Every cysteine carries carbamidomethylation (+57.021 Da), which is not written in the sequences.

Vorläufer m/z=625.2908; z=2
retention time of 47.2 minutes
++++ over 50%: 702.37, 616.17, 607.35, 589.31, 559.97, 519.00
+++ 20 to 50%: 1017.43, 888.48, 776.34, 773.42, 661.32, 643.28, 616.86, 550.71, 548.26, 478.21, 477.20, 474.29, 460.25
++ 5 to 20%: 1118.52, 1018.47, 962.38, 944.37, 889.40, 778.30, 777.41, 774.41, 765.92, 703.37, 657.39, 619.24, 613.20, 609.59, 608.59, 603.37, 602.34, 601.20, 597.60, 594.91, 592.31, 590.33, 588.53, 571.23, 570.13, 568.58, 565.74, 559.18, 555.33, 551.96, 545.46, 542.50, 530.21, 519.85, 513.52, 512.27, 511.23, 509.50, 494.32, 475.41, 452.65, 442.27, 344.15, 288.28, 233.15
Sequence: MTEDAIDGERL, 99%
PTMs: none
Molecular formula: C50H84N14O21S
Matched intensity: 61%
Bond coverage: 7 of 10
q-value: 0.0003
Species: Bos taurus
Precursor neutral mass: 1248.567 Da
Termini: one end was not made by the enzyme
Order not shown by the fragments: M1-T2, G8-E9, R10-L11
Fragment matches: b2 at 233.15 | y2 at 288.28 | b3-H2O at 344.15 | y4 at 474.29 | y4 isotope at 475.41 | b4 at 477.20 | y9²⁺ at 509.50 | b5-H2O at 530.21 | b5 at 548.26 | y10²⁺ or b10²⁺ at 559.97 | y5-H2O at 571.23 | y5 at 589.31 | y5 isotope at 590.33 | p-H2O²⁺ at 616.17 | b6-H2O at 643.28 | b6 at 661.32 | y6 at 702.37 | y6 isotope at 703.37 | y7 at 773.42 | y7 isotope at 774.41 | b7 at 776.34 | b7 isotope at 777.41 | y8 at 888.48 | y8 isotope at 889.40 | b9-H2O at 944.37 | b9 at 962.38 | y9 at 1017.43 | y9 isotope at 1018.47 | y10 or b10 at 1118.52

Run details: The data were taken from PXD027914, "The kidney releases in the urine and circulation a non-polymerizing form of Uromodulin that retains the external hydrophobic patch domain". Taxon: Homo sapiens. Recorded for this sample: method: Orbitrap Fusion Lumos, chymotrypsin digest, CID. Proteins were digested with chymotrypsin. Ion dissociation was performed by CID. The fragment scans are low resolution (about ±0.5 m/z).